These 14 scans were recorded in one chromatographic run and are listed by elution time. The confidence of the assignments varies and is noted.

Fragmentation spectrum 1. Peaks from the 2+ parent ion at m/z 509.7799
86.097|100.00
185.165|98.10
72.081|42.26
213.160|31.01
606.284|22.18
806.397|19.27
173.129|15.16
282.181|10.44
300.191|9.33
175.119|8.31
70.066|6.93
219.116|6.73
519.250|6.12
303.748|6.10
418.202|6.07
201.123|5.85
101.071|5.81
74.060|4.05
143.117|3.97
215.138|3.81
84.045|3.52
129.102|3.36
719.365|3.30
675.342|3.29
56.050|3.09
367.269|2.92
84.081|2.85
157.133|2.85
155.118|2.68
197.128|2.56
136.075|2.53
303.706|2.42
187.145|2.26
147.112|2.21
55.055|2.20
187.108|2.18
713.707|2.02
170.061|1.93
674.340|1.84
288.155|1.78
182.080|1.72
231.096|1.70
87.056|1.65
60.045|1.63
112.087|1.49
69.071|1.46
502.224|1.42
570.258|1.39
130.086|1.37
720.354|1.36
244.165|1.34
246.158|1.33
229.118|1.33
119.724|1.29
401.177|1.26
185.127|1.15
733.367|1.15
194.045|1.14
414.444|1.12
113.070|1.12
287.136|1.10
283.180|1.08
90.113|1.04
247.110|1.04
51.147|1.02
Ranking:
1. LVSLSTGGER | near certain, 99%
Monoisotopic mass: 1017.5455 Da
Order not fixed by the main ion series: L1-V2, G7-E9
Ions assigned: y1 = 175.119 | y4 = 418.202 | y5 = 519.250 | y6 = 606.284 | y7 = 719.365 | y8 = 806.397 | b2 = 213.160 | b3 = 300.191 | y2-NH3 = 287.136 | y4-NH3 = 401.177 | y5-NH3 = 502.224 | b3-H2O = 282.181 | a2 = 185.165 | int SL-CO = 173.129 | int VS = 187.108 | int SL = 201.123 | int SLS = 288.155 | S immonium = 60.045 | V immonium = 72.081 | T immonium = 74.060 | E-H2O immonium = 84.045 | L/I immonium = 86.097 | R-NH3 immonium = 112.087

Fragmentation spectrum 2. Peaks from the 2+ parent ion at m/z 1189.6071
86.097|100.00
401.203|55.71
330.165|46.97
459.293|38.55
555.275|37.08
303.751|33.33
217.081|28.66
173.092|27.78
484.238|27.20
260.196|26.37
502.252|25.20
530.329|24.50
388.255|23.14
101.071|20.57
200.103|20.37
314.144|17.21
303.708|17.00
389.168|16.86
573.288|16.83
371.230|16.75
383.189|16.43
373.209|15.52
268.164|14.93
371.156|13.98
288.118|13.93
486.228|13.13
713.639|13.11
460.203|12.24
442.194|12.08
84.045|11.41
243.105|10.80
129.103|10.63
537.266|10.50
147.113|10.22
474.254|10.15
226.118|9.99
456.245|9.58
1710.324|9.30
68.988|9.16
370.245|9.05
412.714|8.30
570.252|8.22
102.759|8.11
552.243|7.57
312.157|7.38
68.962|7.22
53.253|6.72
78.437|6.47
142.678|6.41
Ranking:
1. TDIATAQNAGTATLTTDTTAAQLK | very likely, 90%
Monoisotopic mass: 2377.1973 Da
Order not fixed by the main ion series: T1-D2, Q7-T19
Ions assigned: y1 = 147.113 | y2 = 260.196 | y3 = 388.255 | y4 = 459.293 | y5 = 530.329 | b2 = 217.081 | b3 = 330.165 | b4 = 401.203 | b5 = 502.252 | b6 = 573.288 | y1-H2O = 129.103 | y3-H2O = 370.245 | y3-NH3 = 371.230 | b3-H2O = 312.157 | b4-H2O = 383.189 | b5-H2O = 484.238 | b6-H2O = 555.275 | a4 = 373.209 | a5 = 474.254 | int AT = 173.092 | int AQ = 200.103 | int AQN = 314.144 | int DTTA = 389.168 | Q-NH3 immonium = 84.045 | L/I immonium = 86.097 | Q immonium = 101.071

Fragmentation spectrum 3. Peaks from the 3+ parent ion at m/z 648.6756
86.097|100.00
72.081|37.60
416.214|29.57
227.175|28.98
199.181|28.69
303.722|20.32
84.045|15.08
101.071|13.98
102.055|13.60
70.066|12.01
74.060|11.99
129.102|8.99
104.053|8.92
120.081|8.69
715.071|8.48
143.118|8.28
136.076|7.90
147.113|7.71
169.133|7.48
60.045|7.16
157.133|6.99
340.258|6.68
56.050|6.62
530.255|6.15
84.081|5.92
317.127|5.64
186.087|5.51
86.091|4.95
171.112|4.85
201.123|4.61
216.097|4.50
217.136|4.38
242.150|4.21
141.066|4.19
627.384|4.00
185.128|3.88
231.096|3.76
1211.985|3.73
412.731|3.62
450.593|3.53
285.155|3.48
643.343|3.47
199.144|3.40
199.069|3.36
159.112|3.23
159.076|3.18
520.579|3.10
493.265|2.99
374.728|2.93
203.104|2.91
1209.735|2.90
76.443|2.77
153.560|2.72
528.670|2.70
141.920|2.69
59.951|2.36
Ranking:
1. LLIMGQVTESQTINPGDK | very likely, 90%
Monoisotopic mass: 1943.0034 Da
Order not fixed by the main ion series: M4-T12, P15-D17
Ions assigned: y1 = 147.113 | y1++ = 74.060 | y4 = 416.214 | y5 = 530.255 | y6 = 643.343 | b2 = 227.175 | b3 = 340.258 | y1-H2O = 129.102 | a2 = 199.181 | int GQ = 186.087 | int VT = 201.123 | int TE-CO = 203.104 | int SQ = 216.097 | int TE = 231.096 | int GQV = 285.155 | int MGQ = 317.127 | S immonium = 60.045 | P immonium = 70.066 | V immonium = 72.081 | E-H2O immonium = 84.045 | K-NH3 immonium = 84.081 | L/I immonium = 86.097 | Q immonium = 101.071 | E immonium = 102.055 | M immonium = 104.053

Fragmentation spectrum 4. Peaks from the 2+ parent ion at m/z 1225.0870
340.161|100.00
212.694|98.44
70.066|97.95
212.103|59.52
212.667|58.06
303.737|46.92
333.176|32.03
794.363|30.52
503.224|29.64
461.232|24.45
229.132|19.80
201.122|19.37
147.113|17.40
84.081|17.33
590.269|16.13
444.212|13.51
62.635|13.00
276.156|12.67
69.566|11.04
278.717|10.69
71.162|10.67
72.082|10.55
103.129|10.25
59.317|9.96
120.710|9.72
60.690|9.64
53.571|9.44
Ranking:
1. DLPNQYQEQALNQIGFEQGEK | very likely, 90%
Monoisotopic mass: 2448.1557 Da
Order not fixed by the main ion series: D1-I14, G15-F16
Ions assigned: y1 = 147.113 | y2 = 276.156 | y3 = 333.176 | y4 = 461.232 | y5 = 590.269 | y7 = 794.363 | y4-NH3 = 444.212 | a2 = 201.122 | int PNQ = 340.161 | int PNQY = 503.224 | P immonium = 70.066 | K-NH3 immonium = 84.081

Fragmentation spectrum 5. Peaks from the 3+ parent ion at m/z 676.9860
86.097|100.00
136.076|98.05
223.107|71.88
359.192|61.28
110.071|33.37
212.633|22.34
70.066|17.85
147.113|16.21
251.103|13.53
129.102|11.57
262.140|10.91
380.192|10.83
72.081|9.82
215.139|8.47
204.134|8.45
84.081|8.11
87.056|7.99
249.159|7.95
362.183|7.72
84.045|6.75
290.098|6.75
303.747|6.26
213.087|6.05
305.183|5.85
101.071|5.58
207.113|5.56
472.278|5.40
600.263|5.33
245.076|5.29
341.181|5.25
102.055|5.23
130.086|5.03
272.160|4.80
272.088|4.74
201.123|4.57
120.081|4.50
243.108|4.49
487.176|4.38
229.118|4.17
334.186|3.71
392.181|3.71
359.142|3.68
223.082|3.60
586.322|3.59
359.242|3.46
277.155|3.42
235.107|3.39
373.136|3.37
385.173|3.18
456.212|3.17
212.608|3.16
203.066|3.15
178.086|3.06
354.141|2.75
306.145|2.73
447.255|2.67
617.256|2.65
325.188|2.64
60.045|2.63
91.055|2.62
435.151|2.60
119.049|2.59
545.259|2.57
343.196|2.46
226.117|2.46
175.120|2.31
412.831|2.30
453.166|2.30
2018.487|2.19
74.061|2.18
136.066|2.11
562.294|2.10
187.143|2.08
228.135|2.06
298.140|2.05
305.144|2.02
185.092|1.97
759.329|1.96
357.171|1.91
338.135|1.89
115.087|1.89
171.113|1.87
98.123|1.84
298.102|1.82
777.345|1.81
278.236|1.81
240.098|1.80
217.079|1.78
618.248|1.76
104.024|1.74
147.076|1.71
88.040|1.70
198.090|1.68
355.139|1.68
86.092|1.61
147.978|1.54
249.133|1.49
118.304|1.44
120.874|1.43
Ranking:
1. SYSDSLAAYLDEQNLPDK | very likely, 90%
Monoisotopic mass: 2027.9324 Da
Order not fixed by the main ion series: S1-Y2, S5-Q13
Ions assigned: y1 = 147.113 | y1++ = 74.061 | y2 = 262.140 | y3 = 359.192 | y4 = 472.278 | y5 = 586.322 | b2 = 251.103 | b3 = 338.135 | b4 = 453.166 | y1-H2O = 129.102 | y1-NH3 = 130.086 | y3-H2O = 341.181 | b4-H2O = 435.151 | b8-H2O = 777.345 | a1 = 60.045 | a2 = 223.107 | int PD-CO = 185.092 | int SL = 201.123 | int SD = 203.066 | int AY-CO = 207.113 | int PD = 213.087 | int NL = 228.135 | int LD = 229.118 | int AY = 235.107 | int QN = 243.108 | int DE = 245.076 | int YL-CO = 249.159 | int SDS-H2O = 272.088 | int SLA = 272.160 | int YL = 277.155 | int SDS = 290.098 | int AAY = 306.145 | int NLP = 325.188 | int SLAA = 343.196 | int DEQ = 373.136 | int YLD = 392.181 | int DEQN = 487.176 | P immonium = 70.066 | E-H2O immonium = 84.045 | K-NH3 immonium = 84.081 | L/I immonium = 86.097 | N immonium = 87.056 | D immonium = 88.040 | Q immonium = 101.071 | E immonium = 102.055 | Y immonium = 136.076

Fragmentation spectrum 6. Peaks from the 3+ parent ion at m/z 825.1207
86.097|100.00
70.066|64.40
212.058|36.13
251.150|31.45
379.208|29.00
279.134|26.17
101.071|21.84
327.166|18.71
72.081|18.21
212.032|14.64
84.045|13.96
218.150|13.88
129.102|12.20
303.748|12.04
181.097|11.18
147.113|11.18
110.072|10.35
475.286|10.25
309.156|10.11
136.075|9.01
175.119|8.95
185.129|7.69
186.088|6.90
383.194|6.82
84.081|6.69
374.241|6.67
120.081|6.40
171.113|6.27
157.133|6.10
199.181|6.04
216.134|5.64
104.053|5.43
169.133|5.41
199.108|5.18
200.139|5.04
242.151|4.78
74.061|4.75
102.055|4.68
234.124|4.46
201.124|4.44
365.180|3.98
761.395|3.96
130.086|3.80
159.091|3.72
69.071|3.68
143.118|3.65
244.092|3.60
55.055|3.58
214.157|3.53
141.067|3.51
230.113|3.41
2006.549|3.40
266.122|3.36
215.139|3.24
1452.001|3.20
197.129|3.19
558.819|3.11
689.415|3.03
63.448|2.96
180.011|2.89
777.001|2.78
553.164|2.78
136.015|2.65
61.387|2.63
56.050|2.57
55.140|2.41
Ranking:
1. LHQPGLDLPTQIANASQTLTGVAK | very likely, 90%
Monoisotopic mass: 2472.3336 Da
Order not fixed by the main ion series: L1-H2, P4-D7, L8-Q17, T18-L19, G21-V22
Ions assigned: y1 = 147.113 | y1++ = 74.061 | y2 = 218.150 | y4 = 374.241 | y5 = 475.286 | y7 = 689.415 | b2 = 251.150 | b3 = 379.208 | b7 = 761.395 | y1-H2O = 129.102 | y1-NH3 = 130.086 | y2-H2O = 200.139 | y2-NH3 = 201.124 | int GL-CO = 143.118 | int IA-CO = 157.133 | int GL = 171.113 | int PT-H2O = 181.097 | int IA = 185.129 | int AN = 186.088 | int TL-H2O = 197.129 | int PT = 199.108 | int QI-CO = 214.157 | int TL = 215.139 | int TQ = 230.113 | int QI = 242.151 | int PTQ-H2O = 309.156 | int PTQ = 327.166 | int PGLD = 383.194 | P immonium = 70.066 | V immonium = 72.081 | Q-NH3 immonium = 84.045 | K-NH3 immonium = 84.081 | L/I immonium = 86.097 | Q immonium = 101.071 | H immonium = 110.072

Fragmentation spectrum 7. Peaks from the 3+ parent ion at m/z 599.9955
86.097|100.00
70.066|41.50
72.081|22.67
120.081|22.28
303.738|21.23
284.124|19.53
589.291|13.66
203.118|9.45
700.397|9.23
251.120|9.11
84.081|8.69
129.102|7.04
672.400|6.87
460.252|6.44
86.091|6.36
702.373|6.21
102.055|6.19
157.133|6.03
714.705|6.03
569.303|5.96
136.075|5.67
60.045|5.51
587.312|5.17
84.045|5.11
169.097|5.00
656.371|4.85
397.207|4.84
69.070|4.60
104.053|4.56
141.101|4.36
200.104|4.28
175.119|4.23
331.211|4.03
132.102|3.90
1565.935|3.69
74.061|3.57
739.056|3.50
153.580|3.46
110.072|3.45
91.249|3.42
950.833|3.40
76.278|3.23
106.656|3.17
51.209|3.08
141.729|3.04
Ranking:
1. RTDLTIPADLIEEVGR | very likely, 90%
Monoisotopic mass: 1796.9632 Da
Order not fixed by the main ion series: R1-T5, P7-L10, V14-G15
Ions assigned: y1 = 175.119 | y3 = 331.211 | y4 = 460.252 | y5 = 589.291 | y6 = 702.373 | b5 = 587.312 | b6 = 700.397 | b5-H2O = 569.303 | a6 = 672.400 | int PA-CO = 141.101 | int PA = 169.097 | int PAD = 284.124 | int IPAD = 397.207 | P immonium = 70.066 | V immonium = 72.081 | T immonium = 74.061 | E-H2O immonium = 84.045 | L/I immonium = 86.097 | E immonium = 102.055

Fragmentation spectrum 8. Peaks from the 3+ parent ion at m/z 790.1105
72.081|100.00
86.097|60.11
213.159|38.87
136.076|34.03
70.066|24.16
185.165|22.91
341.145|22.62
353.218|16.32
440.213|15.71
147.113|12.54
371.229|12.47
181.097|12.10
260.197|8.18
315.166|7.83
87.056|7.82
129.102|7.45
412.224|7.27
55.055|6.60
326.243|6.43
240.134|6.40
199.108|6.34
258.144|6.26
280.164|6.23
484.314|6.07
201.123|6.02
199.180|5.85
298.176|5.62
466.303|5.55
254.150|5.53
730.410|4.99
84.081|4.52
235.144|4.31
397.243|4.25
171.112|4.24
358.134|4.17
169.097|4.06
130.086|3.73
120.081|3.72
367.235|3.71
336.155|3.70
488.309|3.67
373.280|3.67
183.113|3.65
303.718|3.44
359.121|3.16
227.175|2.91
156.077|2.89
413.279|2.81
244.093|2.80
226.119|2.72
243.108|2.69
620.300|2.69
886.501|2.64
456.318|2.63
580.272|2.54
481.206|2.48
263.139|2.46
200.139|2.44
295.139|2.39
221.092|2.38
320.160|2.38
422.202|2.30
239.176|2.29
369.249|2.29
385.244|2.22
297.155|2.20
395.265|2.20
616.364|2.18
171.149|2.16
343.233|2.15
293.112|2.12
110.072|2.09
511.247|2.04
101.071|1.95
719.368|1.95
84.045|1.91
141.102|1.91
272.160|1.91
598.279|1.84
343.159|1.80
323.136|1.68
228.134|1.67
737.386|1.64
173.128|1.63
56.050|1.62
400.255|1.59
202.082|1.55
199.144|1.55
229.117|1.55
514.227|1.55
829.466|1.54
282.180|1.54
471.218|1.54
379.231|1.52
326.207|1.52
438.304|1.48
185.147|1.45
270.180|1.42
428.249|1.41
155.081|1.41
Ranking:
1. VLISAPAGDVPTVVYGVNQDILK | near certain, 99%
Monoisotopic mass: 2367.3050 Da
Order not fixed by the main ion series: V1-L2, P6-Y15, G16-V17
Ions assigned: y1 = 147.113 | y2 = 260.197 | y3 = 373.280 | y4 = 488.309 | y5 = 616.364 | y6 = 730.410 | y8 = 886.501 | b2 = 213.159 | b3 = 326.243 | b4 = 413.279 | b5 = 484.314 | y1-H2O = 129.102 | y1-NH3 = 130.086 | b4-H2O = 395.265 | b5-H2O = 466.303 | a2 = 185.165 | a5 = 456.318 | int AP-CO = 141.102 | int AP = 169.097 | int PT-CO = 171.112 | int VV-CO = 171.149 | int IS-CO = 173.128 | int PT-H2O = 181.097 | int IS-H2O = 183.113 | int PT = 199.108 | int VV = 199.144 | int LI-CO = 199.180 | int IS = 201.123 | int YG = 221.092 | int PAG = 226.119 | int LI = 227.175 | int DI = 229.117 | int VY-CO = 235.144 | int APA = 240.134 | int NQ = 243.108 | int QD = 244.093 | int ISA-H2O = 254.150 | int VY = 263.139 | int ISA = 272.160 | int VPT-H2O = 280.164 | int APAG = 297.155 | int VPT = 298.176 | int VYG = 320.160 | int PAGD = 341.145 | int AGDV = 343.159 | int NQD = 358.134 | int LISA = 385.244 | int VPTV = 397.243 | int PAGDV = 440.213 | int NQDI = 471.218 | P immonium = 70.066 | V immonium = 72.081 | Q-NH3 immonium = 84.045 | K-NH3 immonium = 84.081 | L/I immonium = 86.097 | N immonium = 87.056 | Q immonium = 101.071 | Y immonium = 136.076

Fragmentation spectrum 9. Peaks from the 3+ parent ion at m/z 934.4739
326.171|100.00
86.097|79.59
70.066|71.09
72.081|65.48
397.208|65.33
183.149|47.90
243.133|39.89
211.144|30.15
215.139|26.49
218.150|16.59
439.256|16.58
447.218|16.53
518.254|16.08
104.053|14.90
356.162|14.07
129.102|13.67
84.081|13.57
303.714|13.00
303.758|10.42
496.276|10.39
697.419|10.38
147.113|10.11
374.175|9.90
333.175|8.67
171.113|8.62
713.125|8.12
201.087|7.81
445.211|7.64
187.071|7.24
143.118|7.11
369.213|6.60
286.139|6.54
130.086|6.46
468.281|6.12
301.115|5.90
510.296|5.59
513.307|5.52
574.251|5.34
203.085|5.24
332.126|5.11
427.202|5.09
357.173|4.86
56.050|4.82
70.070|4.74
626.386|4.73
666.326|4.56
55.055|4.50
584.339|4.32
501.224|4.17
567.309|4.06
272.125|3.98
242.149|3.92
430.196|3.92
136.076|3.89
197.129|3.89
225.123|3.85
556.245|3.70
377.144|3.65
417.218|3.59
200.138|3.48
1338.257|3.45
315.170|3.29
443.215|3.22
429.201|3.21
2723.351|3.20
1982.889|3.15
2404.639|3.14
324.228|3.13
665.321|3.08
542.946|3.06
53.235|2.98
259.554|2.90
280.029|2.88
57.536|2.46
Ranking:
1. ELMAEAGDKLVLPIDAVAADNFANDAK | very likely, 90%
Monoisotopic mass: 2800.3953 Da
Order not fixed by the main ion series: E1-L2, A6-N21
Ions assigned: y1 = 147.113 | y2 = 218.150 | y3 = 333.175 | y4 = 447.218 | y5 = 518.254 | y6 = 665.321 | b2 = 243.133 | b3 = 374.175 | b4 = 445.211 | b5 = 574.251 | y1-H2O = 129.102 | y1-NH3 = 130.086 | y2-H2O = 200.138 | y3-H2O = 315.170 | y4-H2O = 429.201 | y4-NH3 = 430.196 | y5-NH3 = 501.224 | b2-H2O = 225.123 | b3-H2O = 356.162 | b4-H2O = 427.202 | b5-H2O = 556.245 | a2 = 215.139 | a4 = 417.218 | int AV-CO = 143.118 | int AV = 171.113 | int LP-CO = 183.149 | int DA = 187.071 | int AE = 201.087 | int MA = 203.085 | int LP = 211.144 | int AVA = 242.149 | int AEA = 272.125 | int DAV = 286.139 | int ADN = 301.115 | int LPI = 324.228 | int PID = 326.171 | int MAE = 332.126 | int DAVA = 357.173 | int DNF = 377.144 | int PIDA = 397.208 | int LPID = 439.256 | int PIDAV = 496.276 | int PIDAVA = 567.309 | P immonium = 70.066 | V immonium = 72.081 | K-NH3 immonium = 84.081 | L/I immonium = 86.097 | M immonium = 104.053

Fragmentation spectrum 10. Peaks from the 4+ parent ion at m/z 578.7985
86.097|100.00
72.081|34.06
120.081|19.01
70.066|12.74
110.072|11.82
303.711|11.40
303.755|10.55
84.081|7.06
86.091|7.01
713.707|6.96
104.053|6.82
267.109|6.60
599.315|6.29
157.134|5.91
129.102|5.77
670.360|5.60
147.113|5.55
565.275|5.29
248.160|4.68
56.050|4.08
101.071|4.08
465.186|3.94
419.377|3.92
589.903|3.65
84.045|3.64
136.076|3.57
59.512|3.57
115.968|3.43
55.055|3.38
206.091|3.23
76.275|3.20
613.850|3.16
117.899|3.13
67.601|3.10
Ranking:
1. EHQAVVIGTDHAAEAIAGFFTK | very likely, 90%
Monoisotopic mass: 2311.1597 Da
Order not fixed by the main ion series: E1-H2, Q3-V5, V6-I16, G18-F20
Ions assigned: y1 = 147.113 | y2 = 248.160 | y5 = 599.315 | y6 = 670.360 | b2 = 267.109 | b5 = 565.275 | y1-H2O = 129.102 | V immonium = 72.081 | E-H2O immonium = 84.045 | K-NH3 immonium = 84.081 | L/I immonium = 86.097 | Q immonium = 101.071 | H immonium = 110.072 | F immonium = 120.081

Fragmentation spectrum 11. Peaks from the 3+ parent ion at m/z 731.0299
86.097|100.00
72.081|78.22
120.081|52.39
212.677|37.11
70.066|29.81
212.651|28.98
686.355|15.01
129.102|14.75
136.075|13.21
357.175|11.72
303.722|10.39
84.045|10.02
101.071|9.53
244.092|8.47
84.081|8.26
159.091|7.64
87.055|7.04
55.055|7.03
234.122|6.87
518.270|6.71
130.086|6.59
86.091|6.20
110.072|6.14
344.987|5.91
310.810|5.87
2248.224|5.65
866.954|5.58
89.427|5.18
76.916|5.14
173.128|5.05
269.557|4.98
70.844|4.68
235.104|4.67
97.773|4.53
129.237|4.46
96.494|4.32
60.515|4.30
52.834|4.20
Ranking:
1. QDILDQIDGVNFFPAWGQK | toss-up, 60%
Ions assigned: y4 = 518.270 | y6 = 686.355 | b2 = 244.092 | b3 = 357.175 | y1-H2O = 129.102 | y1-NH3 = 130.086 | a1 = 101.071 | P immonium = 70.066 | V immonium = 72.081 | Q-NH3 immonium = 84.045 | K-NH3 immonium = 84.081 | L/I immonium = 86.097 | N immonium = 87.055 | F immonium = 120.081 | W immonium = 159.091

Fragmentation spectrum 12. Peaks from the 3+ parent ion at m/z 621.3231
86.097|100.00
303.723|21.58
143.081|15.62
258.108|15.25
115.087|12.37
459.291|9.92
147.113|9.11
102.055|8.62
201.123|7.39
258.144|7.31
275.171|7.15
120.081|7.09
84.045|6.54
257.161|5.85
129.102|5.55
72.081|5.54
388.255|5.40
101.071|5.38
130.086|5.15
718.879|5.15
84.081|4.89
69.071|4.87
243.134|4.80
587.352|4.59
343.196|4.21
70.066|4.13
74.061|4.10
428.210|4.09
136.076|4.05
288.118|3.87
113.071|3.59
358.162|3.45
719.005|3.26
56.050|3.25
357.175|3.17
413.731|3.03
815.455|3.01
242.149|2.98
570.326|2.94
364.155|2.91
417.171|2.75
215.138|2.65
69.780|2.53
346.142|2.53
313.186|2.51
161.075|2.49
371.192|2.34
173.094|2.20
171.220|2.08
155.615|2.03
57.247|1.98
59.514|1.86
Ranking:
1. AADIFDTAIEDIQAIQK | near certain, 99%
Monoisotopic mass: 1860.9469 Da
Order not fixed by the main ion series: F5-E10, D11-I12
Ions assigned: y1 = 147.113 | y1++ = 74.061 | y2 = 275.171 | y3 = 388.255 | y4 = 459.291 | y5 = 587.352 | y7 = 815.455 | b2 = 143.081 | b3 = 258.108 | b4 = 371.192 | y1-H2O = 129.102 | y1-NH3 = 130.086 | y2-H2O = 257.161 | y2-NH3 = 258.144 | y5-NH3 = 570.326 | a2 = 115.087 | a4 = 343.196 | int TA = 173.094 | int IE-CO = 215.138 | int IQ = 242.149 | int IE = 243.134 | int DTA = 288.118 | int IQA = 313.186 | int DIQ = 357.175 | int IED = 358.162 | int DIQA = 428.210 | E-H2O immonium = 84.045 | K-NH3 immonium = 84.081 | L/I immonium = 86.097 | Q immonium = 101.071 | E immonium = 102.055 | F immonium = 120.081

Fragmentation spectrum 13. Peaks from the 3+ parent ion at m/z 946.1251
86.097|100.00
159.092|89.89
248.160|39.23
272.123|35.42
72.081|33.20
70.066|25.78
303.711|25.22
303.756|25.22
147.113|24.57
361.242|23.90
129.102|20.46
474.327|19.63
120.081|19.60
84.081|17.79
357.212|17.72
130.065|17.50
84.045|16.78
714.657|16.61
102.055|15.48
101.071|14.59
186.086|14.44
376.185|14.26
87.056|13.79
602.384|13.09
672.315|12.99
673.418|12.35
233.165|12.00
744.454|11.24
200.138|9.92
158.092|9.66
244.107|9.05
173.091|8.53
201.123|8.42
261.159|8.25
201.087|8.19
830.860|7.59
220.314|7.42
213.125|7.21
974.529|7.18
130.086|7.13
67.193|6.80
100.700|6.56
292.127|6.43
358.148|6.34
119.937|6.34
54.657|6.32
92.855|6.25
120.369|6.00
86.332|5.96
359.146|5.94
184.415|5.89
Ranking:
1. VGDLSAEFEELDGWNAETEAAQLLTK | very likely, 90%
Monoisotopic mass: 2835.3450 Da
Order not fixed by the main ion series: V1-D3, L4-E7, F8-E17, T18-E19
Ions assigned: y1 = 147.113 | y2 = 248.160 | y3 = 361.242 | y4 = 474.327 | y5 = 602.384 | y6 = 673.418 | y7 = 744.454 | y9 = 974.529 | b3 = 272.123 | b7 = 672.315 | y1-NH3 = 130.086 | a2 = 129.102 | int NA-CO = 158.092 | int AE-CO = 173.091 | int NA = 186.086 | int AE = 201.087 | int LS = 201.123 | int GW = 244.107 | int GWN = 358.148 | V immonium = 72.081 | E-H2O immonium = 84.045 | K-NH3 immonium = 84.081 | L/I immonium = 86.097 | N immonium = 87.056 | Q immonium = 101.071 | E immonium = 102.055 | F immonium = 120.081 | W immonium = 159.092

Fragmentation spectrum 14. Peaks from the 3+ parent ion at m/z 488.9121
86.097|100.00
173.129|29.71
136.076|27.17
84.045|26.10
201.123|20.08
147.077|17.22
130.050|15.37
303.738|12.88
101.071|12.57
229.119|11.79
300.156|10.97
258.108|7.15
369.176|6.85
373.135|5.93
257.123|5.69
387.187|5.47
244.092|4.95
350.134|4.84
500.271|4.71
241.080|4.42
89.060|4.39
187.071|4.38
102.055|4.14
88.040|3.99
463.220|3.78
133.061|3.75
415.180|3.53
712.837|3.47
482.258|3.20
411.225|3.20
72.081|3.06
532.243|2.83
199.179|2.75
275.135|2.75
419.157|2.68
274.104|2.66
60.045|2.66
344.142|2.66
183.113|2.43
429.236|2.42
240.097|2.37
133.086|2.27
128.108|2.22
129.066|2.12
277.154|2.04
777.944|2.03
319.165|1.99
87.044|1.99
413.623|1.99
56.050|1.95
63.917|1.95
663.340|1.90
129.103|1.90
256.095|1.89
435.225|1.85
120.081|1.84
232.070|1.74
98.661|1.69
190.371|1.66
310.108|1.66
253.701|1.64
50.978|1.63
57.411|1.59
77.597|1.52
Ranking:
1. SLIDAYLADLDQQ | near certain, 99%
Monoisotopic mass: 1463.7144 Da
Order not fixed by the main ion series: S1-L2, I3-D4, L7-D11
Ions assigned: y1 = 147.077 | y2 = 275.135 | b2 = 201.123 | b4 = 429.236 | b5 = 500.271 | b6 = 663.340 | y1-H2O = 129.066 | y1-NH3 = 130.050 | y2-H2O = 257.123 | y2-NH3 = 258.108 | y3-NH3 = 373.135 | b2-H2O = 183.113 | b4-H2O = 411.225 | b5-H2O = 482.258 | a1 = 60.045 | a2 = 173.129 | int DA = 187.071 | int ID = 229.119 | int DQ = 244.092 | int YL = 277.154 | int IDA = 300.156 | int DAY = 350.134 | int ADLD = 415.180 | int IDAY = 463.220 | Q-NH3 immonium = 84.045 | L/I immonium = 86.097 | D immonium = 88.040 | Q immonium = 101.071 | Y immonium = 136.076

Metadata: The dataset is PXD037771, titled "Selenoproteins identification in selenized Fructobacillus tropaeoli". Species: Fructobacillus tropaeoli. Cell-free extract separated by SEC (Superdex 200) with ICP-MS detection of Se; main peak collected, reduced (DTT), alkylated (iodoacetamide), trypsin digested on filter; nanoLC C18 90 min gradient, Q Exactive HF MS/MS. Experimental condition: strain: CRL 2034; material: cell-free extract; medium: MRSf; time: 24 h growth; extract: size-exclusion chromatography selenium peak fraction, trypsin digest. The digestion used trypsin. Note that the data were acquired on Q Exactive HF with HCD fragmentation.